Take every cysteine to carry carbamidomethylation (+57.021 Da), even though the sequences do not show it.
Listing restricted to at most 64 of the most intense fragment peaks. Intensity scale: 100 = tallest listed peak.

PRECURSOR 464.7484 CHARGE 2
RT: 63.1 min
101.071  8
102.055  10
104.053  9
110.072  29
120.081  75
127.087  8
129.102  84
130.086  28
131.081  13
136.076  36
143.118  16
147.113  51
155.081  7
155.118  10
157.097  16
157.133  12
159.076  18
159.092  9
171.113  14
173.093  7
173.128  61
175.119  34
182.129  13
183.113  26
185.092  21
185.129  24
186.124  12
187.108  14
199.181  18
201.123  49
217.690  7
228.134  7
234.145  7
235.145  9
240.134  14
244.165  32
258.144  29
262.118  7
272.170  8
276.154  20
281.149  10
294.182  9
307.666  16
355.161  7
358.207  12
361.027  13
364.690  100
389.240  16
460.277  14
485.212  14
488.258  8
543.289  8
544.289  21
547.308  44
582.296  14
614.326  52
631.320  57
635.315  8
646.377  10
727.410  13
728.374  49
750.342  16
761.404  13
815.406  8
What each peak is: 129.102 (y(1)-H2O) | 130.086 (y(1)-NH3) | 147.113 (y(1)) | 159.092 (imm. W) | 173.128 (a(2)) | 183.113 (b(2)-H2O) | 201.123 (b(2)) | 244.165 (y(2)) | 358.207 (y(3)) | 364.690 (y(6)²⁺) | 485.212 (int PSWN) | 544.289 (y(4)) | 631.320 (y(5)) | 728.374 (y(6)) | 815.406 (y(7))
Assignment: LSPSWNPK (99%)
PTMs: none | Formula: C43H65N11O12 | Error: +0.9 ppm | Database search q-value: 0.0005 | Protein match: Autophagy-related protein 2 homolog B (ATG2B, Q96BY7) | Position in protein: 254-261 | Precursor neutral mass: 927.482 Da

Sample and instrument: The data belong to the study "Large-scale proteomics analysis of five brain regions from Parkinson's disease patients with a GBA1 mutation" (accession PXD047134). Origin (species): Homo sapiens. Experimental condition: material: brain tissue; clinical group: idiopathic Parkinson's disease. Protein digestion was performed with trypsin. The measurements used Q Exactive HF as the mass spectrometer and HCD for fragmentation.